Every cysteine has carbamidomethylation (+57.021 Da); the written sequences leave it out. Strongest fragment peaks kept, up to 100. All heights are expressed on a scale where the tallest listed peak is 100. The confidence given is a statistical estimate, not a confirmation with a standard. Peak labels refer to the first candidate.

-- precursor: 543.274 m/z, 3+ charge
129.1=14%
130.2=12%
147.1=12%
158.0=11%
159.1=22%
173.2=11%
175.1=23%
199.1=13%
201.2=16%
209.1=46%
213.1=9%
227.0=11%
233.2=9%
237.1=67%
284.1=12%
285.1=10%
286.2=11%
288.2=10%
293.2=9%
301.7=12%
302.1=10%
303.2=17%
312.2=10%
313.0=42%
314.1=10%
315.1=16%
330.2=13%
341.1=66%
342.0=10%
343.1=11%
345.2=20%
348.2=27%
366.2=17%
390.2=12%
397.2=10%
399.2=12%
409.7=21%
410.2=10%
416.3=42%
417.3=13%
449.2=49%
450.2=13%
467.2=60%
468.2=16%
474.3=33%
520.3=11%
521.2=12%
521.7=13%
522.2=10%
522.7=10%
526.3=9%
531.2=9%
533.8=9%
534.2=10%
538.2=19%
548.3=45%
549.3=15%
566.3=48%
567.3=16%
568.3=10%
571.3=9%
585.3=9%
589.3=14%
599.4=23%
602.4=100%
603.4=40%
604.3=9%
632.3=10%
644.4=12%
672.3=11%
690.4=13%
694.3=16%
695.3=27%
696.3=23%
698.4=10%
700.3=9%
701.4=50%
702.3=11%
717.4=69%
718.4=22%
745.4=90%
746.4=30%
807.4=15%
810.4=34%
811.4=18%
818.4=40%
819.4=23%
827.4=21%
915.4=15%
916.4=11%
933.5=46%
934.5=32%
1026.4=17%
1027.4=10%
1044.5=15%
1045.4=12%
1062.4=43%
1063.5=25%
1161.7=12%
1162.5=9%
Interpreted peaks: 147.1 y1; 303.2 y2; 416.3 y3; 602.4 y4; 717.4 y5; 818.4 y6; 409.7 y6^2; 933.5 y7; 1062.4 y8; 1161.7 y9; 632.3 y10^2; 237.1 b2; 366.2 b3; 566.3 b5; 695.3 b6; 810.4 b7; 1026.4 b9; 286.2 y2-NH3; 399.2 y3-NH3; 585.3 y4-NH3; 700.3 y5-NH3; 449.2 b4-H2O; 548.3 b5-H2O; 209.1 a2; 538.2 a5; 348.2 b6^2 or b3-H2O; 467.2 b4 or y7^2; 159.1 Imm-W; 417.3 y3 13C; 450.2 b4-H2O 13C; 549.3 b5-H2O 13C; 567.3 b5 13C; 603.4 y4 13C; 718.4 y5 13C; 811.4 b7 13C; 819.4 y6 13C; 934.5 y7 13C; 1027.4 b9 13C; 1063.5 y8 13C; 1162.5 y9 13C
Sequences that fit:
- HVETVEDTDWLRK (confidence 0.99)
PTMs: none | Chemical formula: C71H110N20O24 | Monoisotopic mass: 1626.8002 Da | Backbone bonds with an ion: 11 of 12 | From protein: Uncharacterized protein (Tery_5011, Q10V01) | Residues: 202-214 | Species: Trichodesmium erythraeum | Observed mass: 1626.800 Da | Residues the ladder does not order: H1-V2

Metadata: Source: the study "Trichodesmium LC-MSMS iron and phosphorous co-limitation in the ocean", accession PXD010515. Species sampled: Trichodesmium erythraeum IMS101. The digest was prepared with trypsin. Source instrument: Orbitrap Fusion. Expect fragment mass errors of up to 0.5 m/z.